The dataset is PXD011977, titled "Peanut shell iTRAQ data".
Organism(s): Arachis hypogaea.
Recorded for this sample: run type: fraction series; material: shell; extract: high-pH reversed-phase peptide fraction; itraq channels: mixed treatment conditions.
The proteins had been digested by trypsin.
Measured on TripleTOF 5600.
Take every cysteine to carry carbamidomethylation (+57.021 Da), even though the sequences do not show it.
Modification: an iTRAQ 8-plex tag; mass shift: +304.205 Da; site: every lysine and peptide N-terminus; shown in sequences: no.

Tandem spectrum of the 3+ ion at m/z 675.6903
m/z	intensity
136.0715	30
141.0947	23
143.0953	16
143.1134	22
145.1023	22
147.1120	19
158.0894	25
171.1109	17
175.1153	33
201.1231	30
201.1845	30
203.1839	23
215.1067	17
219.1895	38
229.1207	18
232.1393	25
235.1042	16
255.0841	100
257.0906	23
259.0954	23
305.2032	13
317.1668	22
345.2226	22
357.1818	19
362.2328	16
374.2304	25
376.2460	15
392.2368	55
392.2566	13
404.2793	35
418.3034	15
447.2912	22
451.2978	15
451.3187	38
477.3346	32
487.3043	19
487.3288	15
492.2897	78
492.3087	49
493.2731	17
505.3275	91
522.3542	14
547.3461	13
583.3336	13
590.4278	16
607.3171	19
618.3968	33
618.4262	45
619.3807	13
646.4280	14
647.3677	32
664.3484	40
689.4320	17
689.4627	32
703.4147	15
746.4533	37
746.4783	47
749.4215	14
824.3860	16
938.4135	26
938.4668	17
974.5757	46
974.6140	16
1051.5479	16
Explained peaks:
ion	m/z
y2	232.14
y3	345.22
y4	492.29
y5	607.32
y6	664.35
y7	824.39
y8	938.41
b2	505.33
b4	689.46
b5	746.48
b7	974.58
y1-NH3	158.09
a2	477.33
a3	590.43
Putative peptide: SILAGLDLNCGN[Deamidated]FLGR
Conf.: 98%
Modified residues: deamidation on N12
Chemical formula: C81[13C]7H145N24[15N]O27S
Precursor error: -8.7 ppm
Cleavages seen: 11 of 15
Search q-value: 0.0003
Order not fixed by the main ion series: S1-I2, L3-A4, L6-D7, G15-R16